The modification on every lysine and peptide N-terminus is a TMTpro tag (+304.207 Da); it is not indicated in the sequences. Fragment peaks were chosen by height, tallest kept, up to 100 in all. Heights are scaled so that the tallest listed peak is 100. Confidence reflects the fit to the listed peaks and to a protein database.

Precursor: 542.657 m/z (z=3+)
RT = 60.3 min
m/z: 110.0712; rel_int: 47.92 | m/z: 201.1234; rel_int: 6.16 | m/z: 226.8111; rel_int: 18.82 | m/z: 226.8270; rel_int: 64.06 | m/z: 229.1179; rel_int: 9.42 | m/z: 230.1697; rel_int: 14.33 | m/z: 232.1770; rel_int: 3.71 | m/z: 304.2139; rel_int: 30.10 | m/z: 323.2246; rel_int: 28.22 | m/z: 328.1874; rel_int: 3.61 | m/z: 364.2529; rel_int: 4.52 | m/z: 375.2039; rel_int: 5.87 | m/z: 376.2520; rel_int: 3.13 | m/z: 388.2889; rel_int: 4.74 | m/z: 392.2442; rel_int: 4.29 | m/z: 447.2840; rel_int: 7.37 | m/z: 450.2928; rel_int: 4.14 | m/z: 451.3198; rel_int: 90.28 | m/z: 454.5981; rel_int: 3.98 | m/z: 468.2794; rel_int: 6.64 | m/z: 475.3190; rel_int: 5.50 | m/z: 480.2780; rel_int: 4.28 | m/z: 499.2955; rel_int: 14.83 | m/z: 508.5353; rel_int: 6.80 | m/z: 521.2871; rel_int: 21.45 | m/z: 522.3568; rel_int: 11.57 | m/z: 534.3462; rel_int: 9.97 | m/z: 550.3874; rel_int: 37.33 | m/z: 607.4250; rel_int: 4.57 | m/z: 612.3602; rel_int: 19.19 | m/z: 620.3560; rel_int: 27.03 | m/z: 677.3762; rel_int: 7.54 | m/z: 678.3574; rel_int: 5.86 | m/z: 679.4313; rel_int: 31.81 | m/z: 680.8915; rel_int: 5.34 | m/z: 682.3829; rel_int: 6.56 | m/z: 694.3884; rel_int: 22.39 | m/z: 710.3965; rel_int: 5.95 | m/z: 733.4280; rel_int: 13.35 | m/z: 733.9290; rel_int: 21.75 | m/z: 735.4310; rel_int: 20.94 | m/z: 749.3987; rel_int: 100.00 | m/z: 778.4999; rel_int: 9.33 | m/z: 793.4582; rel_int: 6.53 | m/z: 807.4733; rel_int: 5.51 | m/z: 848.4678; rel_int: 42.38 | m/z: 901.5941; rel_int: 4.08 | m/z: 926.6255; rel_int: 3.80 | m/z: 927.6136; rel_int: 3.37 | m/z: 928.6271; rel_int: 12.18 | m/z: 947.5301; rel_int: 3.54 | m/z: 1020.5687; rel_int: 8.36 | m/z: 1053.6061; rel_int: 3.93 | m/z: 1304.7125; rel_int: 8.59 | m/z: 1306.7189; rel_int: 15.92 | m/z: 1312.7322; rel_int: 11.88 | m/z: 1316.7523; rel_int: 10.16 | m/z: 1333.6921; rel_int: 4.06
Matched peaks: 749.3987 [b4]; 451.3198 [y1]; 848.4678 [b5]; 550.3874 [y2]; 679.4313 [y3]; 620.3560 [b3]; 521.2871 [b2]; 229.1179 [internal-EV]; 778.4999 [y4]; 201.1234 [internal-EV-CO]; 364.2529 [a1]; 392.2442 [b1]; 328.1874 [internal-VEV]; 947.5301 [b6]
Peptide call: SEVEVVEVK
P(correct): 0.99
Mods: only the fixed ones
Molecular formula: C60[13C]14H126N12[15N]4O23
Calculated mass: 1624.9533 Da
Protein match: Lipoprotein (Bd1037, Q6MP30)
Neutral mass: 1624.949 Da

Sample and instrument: The specimen is from Bdellovibrio bacteriovorus HD100. Sample details: strain: HD100 and K-12 MG1655; material: cell pellet; genotype: wild type; medium: Ca/HEPES buffer. The proteins had been digested by trypsin. The mass spectrometer was Orbitrap Fusion Lumos.